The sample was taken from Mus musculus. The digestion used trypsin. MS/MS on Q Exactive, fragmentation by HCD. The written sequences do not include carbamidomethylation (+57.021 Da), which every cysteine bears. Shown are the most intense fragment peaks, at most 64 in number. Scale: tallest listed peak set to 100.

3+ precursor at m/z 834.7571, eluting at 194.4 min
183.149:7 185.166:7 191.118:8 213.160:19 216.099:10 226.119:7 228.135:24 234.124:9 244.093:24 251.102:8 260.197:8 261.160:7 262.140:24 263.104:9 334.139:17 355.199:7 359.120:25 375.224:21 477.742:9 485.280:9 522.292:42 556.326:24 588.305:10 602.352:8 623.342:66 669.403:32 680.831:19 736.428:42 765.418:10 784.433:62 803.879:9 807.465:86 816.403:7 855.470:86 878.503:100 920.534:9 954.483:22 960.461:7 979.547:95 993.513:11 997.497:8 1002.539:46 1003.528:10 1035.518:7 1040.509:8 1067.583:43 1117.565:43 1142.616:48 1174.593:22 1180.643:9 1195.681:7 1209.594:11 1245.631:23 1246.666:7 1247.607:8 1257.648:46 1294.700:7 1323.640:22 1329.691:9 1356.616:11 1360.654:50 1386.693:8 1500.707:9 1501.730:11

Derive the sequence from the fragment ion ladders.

Neutral mass 2501.249 Da (precursor m/z 834.7571, 3+).

y ladder (C-terminus first), start = water + proton (19.018):
y2 262.140: +243.122 = a gap that could be D + K, or R + S
y3 375.224: +113.084 = L/I
y4 522.292: +147.068 = F
y5 623.342: +101.050 = T
y6 736.428: +113.086 = L/I
y7 807.465: +71.037 = A
y8 878.503: +71.038 = A
y9 979.547: +101.044 = T
y10 1142.616: +163.069 = Y
y11 1257.648: +115.032 = D
Gap between the last y ion and the whole peptide (MH+): 1244.61 = an unassigned stretch

The b ions, taken from the N-terminus, build up from a proton (1.007):
b? 485.280: +484.273 = an unassigned stretch
b? 556.326: +71.046 = A
b? 669.403: +113.077 = L/I
b? 784.433: +115.030 = D
b? 855.470: +71.037 = A
b? 1002.539: +147.069 = F
b? 1117.565: +115.026 = D
b? 1174.593: +57.028 = G
b? 1245.631: +71.038 = A
b? 1360.654: +115.023 = D

Result: [484.273]ALDAFDGADYTAALTFL[243.122], incomplete where a mass is shown. L stands for leucine or isoleucine, which have the same mass.

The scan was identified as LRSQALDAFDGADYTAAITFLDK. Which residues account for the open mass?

Gap 484.273 -> LRSQ (484.276)
Gap 243.122 -> DK (243.122)
Peptide mass: 2501.244 Da (calculated).

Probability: 99%
Fragment assignments: internal SQ = 216.099, internal DGA = 244.093, internal FL = 261.160, y_2 = 262.140, internal FD = 263.104, internal DAF = 334.139, internal DGAD = 359.120, y_3 = 375.224, b_4 = 485.280, y_4 = 522.292, b_5 = 556.326, y_5 = 623.342, b_6 = 669.403, b_13++ = 680.831, y_6 = 736.428, b_7 = 784.433, b_15-H2O++ = 803.879, y_7 = 807.465, b_8 = 855.470, y_8 = 878.503, y_9 = 979.547, b_9 = 1002.539, b_10 = 1117.565, y_10 = 1142.616, b_11 = 1174.593, b_12 = 1245.631, y_11 = 1257.648, b_13 = 1360.654, y_14 = 1500.707